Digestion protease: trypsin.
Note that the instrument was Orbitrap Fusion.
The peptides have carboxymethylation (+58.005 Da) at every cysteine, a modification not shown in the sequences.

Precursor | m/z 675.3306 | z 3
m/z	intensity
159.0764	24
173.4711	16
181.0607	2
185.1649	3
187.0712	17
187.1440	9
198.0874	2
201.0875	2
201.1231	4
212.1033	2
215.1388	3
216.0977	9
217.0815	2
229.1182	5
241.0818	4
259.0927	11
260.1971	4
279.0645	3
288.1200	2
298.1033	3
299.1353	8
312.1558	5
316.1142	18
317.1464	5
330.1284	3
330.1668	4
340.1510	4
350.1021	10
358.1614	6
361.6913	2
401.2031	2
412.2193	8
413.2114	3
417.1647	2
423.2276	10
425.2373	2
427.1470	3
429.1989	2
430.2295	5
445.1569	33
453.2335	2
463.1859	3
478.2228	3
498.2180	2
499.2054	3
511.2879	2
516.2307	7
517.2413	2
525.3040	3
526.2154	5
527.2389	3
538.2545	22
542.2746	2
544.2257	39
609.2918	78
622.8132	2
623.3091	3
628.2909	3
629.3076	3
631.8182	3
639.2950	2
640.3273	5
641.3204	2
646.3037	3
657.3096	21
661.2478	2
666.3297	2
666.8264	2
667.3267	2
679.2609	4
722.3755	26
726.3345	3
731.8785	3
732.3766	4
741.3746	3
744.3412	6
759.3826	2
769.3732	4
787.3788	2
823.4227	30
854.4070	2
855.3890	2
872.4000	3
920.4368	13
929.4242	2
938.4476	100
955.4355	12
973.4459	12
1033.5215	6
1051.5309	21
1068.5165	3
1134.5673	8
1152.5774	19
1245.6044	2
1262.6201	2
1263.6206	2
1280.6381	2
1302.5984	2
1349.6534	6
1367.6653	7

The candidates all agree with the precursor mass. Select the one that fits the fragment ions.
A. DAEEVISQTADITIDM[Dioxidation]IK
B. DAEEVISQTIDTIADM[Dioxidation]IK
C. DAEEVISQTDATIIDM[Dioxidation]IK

Candidate B. Series b and y, matched ions: 15 for A, 22 for B and 15 for C.

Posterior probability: 90%
Interpreted peaks: y2 (260.1971) | y3 (423.2276) | y4 (538.2545) | y5 (609.2918) | y6 (722.3755) | y6^2 (361.6913) | y7 (823.4227) | y7^2 (412.2193) | y8 (938.4476) | y9 (1051.5309) | y10 (1152.5774) | y11 (1280.6381) | y12 (1367.6653) | b2 (187.0712) | b3 (316.1142) | b4 (445.1569) | b5 (544.2257) | b6 (657.3096) | b7 (744.3412) | b8 (872.4000) | b9 (973.4459) | b12 (1302.5984) | y8-H2O (920.4368) | y9-H2O (1033.5215) | y10-H2O (1134.5673) | y11-H2O (1262.6201) | y11-NH3 (1263.6206) | y11-H2O^2 (631.8182) | y12-H2O (1349.6534) | y13-H2O^2 (731.8785) | b3-H2O (298.1033) | b4-H2O (427.1470) | b5-H2O (526.2154) | b6-H2O (639.2950) | b7-H2O (726.3345) | b9-H2O (955.4355) | b10-H2O (1068.5165) | a2 (159.0764) | a3 (288.1200) | a4 (417.1647) | a5 (516.2307) | int. TI-CO (187.1440) | int. SQ-H2O (198.0874) | int. AE (201.0875) | int. IS (201.1231) | int. TI (215.1388) | int. SQ (216.0977) | int. DT (217.0815) | int. EV (229.1182) | int. EE-H2O (241.0818) | int. EE (259.0927) | int. DM[Dioxidation] (279.0645) | int. SQT-H2O (299.1353) | int. TID-H2O (312.1558) | int. SQT (317.1464) | int. AEE (330.1284) | int. TID (330.1668) | int. EEV-H2O (340.1510) | int. ADM[Dioxidation] (350.1021) | int. EEV (358.1614) | int. DTIA (401.2031) | int. AEEV (429.1989) | int. ISQT (430.2295) | int. IADM[Dioxidation] (463.1859) | y13-H2O^2 isotope (732.3766)